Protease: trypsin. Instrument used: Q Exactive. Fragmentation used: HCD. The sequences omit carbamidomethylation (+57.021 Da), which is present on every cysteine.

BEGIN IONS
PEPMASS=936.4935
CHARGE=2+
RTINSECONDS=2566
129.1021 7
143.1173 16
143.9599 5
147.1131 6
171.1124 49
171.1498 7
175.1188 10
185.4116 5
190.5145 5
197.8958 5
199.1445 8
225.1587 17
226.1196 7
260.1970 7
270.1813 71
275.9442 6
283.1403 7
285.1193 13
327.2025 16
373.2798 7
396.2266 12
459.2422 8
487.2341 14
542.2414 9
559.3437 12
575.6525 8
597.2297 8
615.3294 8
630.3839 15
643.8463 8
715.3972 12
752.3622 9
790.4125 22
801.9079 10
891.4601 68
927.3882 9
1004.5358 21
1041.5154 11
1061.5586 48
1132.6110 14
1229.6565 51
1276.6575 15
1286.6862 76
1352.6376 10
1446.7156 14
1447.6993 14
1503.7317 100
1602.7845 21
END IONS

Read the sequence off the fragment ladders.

The uncharged mass of the precursor at m/z 936.4935 (2+) is 1870.972 Da.

From a start of water plus a proton (19.018), the y ions read from the C-terminal end:
y1 147.1131: +128.0953 = K
y2 260.1970: +113.0839 = L/I
y3 373.2798: +113.0828 = L/I
y(n) 559.3437: +186.0639 = a mass that would fit W, or A + D, or E + G
y(n) 630.3839: +71.0402 = A
y(n) 790.4125: +160.0286 = C(+57.02)
y(n) 891.4601: +101.0476 = T
y(n) 1004.5358: +113.0757 = L/I
y(n) 1061.5586: +57.0228 = G
y(n) 1132.6110: +71.0524 = A
y(n) 1229.6565: +97.0455 = P
y(n) 1286.6862: +57.0297 = G
y(n) 1446.7156: +160.0294 = C(+57.02)
y(n) 1503.7317: +57.0161 = G
y(n) 1602.7845: +99.0528 = V
The last y ion falls 269.20 short of MH+, which corresponds to a mass that would fit L/I + R

b-ion ladder, read starting at the N-terminus, from a single proton (1.007):
b2 171.1124: +170.1051 = a mass that would fit A + V, or G + L/I
b3 270.1813: +99.0689 = V

That gives [170.1051 Da]VVGCGPAGLTCA[186.0639 Da]LLK; these steps do not settle the rest. Mass does not tell L from I, so L stands for either.

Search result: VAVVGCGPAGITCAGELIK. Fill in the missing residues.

170.1051 = VA (calculated 170.106)
186.0639 = GE (calculated 186.064)
Its calculated mass is 1870.964 Da, and the precursor gives 1870.972.

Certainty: 99%
Assignments:
ion	m/z
y15	1503.73
y13	1286.69
b3	270.18
y8	891.46
y12	1229.66
b2	171.11
y10	1061.56
y7	790.41
y16	1602.78
y9	1004.54
a2	143.12
int AVVG	327.20
y6	630.38
y11	1132.61
y14	1446.72
y5	559.34
b15-18	1352.64
y16^2	801.91
y15^2	752.36
y12^2	615.33
int VV	199.14
y13^2	643.85
y2	260.20
y1-18	129.10
y3	373.28
int VV-28	171.15
int GPAG	283.14
int GPA	226.12
y1	147.11